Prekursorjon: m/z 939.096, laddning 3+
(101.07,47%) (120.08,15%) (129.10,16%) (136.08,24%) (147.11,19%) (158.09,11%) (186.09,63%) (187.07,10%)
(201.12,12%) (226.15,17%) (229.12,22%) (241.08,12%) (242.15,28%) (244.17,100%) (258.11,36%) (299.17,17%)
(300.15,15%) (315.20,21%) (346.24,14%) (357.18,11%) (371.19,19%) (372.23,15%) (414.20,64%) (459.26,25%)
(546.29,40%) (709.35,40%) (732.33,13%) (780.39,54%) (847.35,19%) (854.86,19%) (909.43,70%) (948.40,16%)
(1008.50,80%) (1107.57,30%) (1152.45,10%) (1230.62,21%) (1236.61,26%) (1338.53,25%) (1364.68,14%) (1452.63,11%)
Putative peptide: (cam)-AGLDFGNDTGM(ox)GELQEVVEAYSSGAPK, likely
Marked peaks:
  147.11 y1
  244.17 y2
  315.20 y3
  372.23 y4
  459.26 y5
  546.29 y6
  709.35 y7
  780.39 y8
  909.43 y9
  1008.50 y10
  1107.57 y11
  1236.61 y12
  1364.68 y13
  186.09 b2
  299.17 b3
  414.20 b4
  732.33 b7
  847.35 b8
  948.40 b9
  1338.53 b13
  129.10 y1-H2O
  226.15 y2-H2O
  101.07 a1
  158.09 a2
  187.07 internal GE
  201.12 internal LD-CO
  229.12 internal LD
  242.15 internal LQ
  258.11 internal QE
  300.15 internal GEL
  357.18 internal QEV
  371.19 internal ELQ
  120.08 Imm-F
  136.08 Imm-Y

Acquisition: The specimen is from Chlorella vulgaris. Sample details: material: whole cells; treatment: spark discharge; extract: pellet; time: directly processed. The proteins were cleaved with trypsin. Note that the data were acquired on Q Exactive with HCD fragmentation.